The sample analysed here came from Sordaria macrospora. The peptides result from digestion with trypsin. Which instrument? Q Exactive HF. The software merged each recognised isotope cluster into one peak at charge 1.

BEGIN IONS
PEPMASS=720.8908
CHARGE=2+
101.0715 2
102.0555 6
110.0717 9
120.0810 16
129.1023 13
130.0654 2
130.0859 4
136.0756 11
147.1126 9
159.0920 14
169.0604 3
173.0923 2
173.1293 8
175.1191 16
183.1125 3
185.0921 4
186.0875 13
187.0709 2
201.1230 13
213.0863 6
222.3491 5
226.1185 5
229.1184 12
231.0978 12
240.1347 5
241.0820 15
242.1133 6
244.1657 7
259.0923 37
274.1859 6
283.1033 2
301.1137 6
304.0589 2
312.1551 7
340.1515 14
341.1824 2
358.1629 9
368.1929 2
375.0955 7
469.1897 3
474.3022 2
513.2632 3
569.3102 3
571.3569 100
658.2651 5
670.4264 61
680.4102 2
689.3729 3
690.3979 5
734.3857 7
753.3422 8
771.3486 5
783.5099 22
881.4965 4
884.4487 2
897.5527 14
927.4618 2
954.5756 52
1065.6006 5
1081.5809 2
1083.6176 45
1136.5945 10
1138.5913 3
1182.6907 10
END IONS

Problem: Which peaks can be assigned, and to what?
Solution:
175.12 y1 +R
274.19 y2 +V
474.30 y4 +SL
571.36 y5 +P
670.43 y6 +V
783.51 y7 +I
897.55 y8 +N
954.58 y9 +G
1083.62 y10 +E
1182.69 y11 +V
259.09 b2 +EE
358.16 b3 +V
658.27 b6 +EGN
771.35 b7 +I
1065.60 y10-H2O
241.08 b2-H2O
340.15 b3-H2O
469.19 b4-H2O
753.34 b7-H2O
102.06 a1
231.10 a2
169.06 EG-H2O internal
173.13 SL-CO internal
183.11 SL-H2O internal
185.09 PS internal
187.07 EG internal
201.12 SL internal
229.12 EV internal
283.10 EGN-H2O internal
301.11 EGN internal

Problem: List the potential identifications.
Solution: EEVEGNIVPSLVR, 99%

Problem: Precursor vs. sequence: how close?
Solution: Theory gives m/z 720.8883; the error is then +3.5 ppm.

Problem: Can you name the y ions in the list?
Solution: y1, y2, y4, y5, y6, y7, y8, y9, y10 and y11.